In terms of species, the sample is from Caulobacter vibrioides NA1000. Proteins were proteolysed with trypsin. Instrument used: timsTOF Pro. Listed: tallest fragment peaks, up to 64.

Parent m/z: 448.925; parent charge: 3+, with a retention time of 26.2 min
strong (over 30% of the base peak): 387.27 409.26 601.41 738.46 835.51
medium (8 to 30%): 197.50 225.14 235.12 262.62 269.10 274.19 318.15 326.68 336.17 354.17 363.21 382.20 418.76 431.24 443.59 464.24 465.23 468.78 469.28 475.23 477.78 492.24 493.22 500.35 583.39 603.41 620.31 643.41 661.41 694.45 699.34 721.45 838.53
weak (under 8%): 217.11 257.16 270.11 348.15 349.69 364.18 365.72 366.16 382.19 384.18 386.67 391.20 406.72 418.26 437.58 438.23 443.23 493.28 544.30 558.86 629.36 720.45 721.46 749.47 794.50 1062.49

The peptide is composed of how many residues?
It contains 11 residues.

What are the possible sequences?
QLMHPHTLIVR (prob. 99%)

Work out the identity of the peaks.
274.19 = y2 +VR, 387.27 = y3 +I, 500.35 = y4 +L, 601.41 = y5 +T, 738.46 = y6 +H, 835.51 = y7 +P, 418.26 = y7++, 257.16 = y2-NH3, 583.39 = y5-H2O, 720.45 = y6-H2O, 409.26 = y7-H2O++, 477.78 = y8-H2O++, 492.24 = b4-H2O, 493.22 = b4-NH3, 235.12 = internal HP, 269.10 = internal MH, 336.17 = internal PHT, 366.16 = internal MHP, 661.41 = internal PHTLIV

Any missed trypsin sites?
None present.

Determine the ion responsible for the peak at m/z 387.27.
At m/z 387.27 the ion is y3, which denotes the last 3 residues (IVR), charge 1+.

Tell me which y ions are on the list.
y2, y3, y4, y5, y6 and y7.

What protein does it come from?
Transcriptional regulator xylR (xylR, A0A0H3CCI6), residues 333 to 343.